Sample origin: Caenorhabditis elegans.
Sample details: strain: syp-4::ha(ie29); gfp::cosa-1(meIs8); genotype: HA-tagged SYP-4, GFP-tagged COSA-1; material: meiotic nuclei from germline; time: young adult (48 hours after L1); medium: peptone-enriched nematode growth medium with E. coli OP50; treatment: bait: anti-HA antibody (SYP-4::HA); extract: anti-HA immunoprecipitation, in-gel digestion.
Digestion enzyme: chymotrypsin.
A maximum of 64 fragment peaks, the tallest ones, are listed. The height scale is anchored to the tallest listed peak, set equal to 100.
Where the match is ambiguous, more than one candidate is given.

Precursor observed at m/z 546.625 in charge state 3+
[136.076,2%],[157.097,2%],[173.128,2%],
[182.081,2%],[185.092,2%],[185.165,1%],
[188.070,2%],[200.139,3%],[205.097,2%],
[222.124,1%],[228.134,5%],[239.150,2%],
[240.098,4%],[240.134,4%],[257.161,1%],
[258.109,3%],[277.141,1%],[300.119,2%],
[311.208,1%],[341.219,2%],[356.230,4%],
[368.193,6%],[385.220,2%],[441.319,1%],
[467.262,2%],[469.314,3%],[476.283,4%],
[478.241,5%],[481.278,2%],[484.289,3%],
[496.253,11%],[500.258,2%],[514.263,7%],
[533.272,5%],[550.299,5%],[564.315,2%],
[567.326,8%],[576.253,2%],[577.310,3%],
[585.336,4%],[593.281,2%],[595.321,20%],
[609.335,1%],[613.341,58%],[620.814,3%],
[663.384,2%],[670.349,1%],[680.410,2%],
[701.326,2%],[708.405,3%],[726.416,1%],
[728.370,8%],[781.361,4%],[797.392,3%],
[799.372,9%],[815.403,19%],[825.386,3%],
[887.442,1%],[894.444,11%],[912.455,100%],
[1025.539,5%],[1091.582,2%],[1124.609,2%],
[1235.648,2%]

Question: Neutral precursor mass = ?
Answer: The calculation (m/z − 1.00728) × 3 returns 1636.853 Da.

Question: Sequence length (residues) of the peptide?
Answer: Length: 14 residues.

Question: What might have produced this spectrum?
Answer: EQKQVIPSDHRSTL (98%)

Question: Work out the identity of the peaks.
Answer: y8 912.455, b5-H2O 595.321, y7 815.403, b4-H2O 496.253, y8-H2O 894.444, y6 728.370, b4 514.263, b3-H2O 368.193, QV internal 228.134, KQV internal 356.230, b2-H2O 240.098, y4 476.283, b6-H2O 708.405, KQVI internal 469.314, y7-H2O 797.392, QV-CO internal 200.139, b2 258.109, QKQV internal 484.289, y10 1124.609, QKQ internal 385.220, b3-NH3++ 185.092, QVI internal 341.219, PSD internal 300.119, y11-NH3 1235.648, PSDHR internal 593.281, b6 726.416, QK internal 257.161

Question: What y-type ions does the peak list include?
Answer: y4, y6, y7, y8 and y10.

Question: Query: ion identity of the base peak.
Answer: It is y8 at m/z 912.455: the last 8 residues (PSDHRSTL), charge 1+.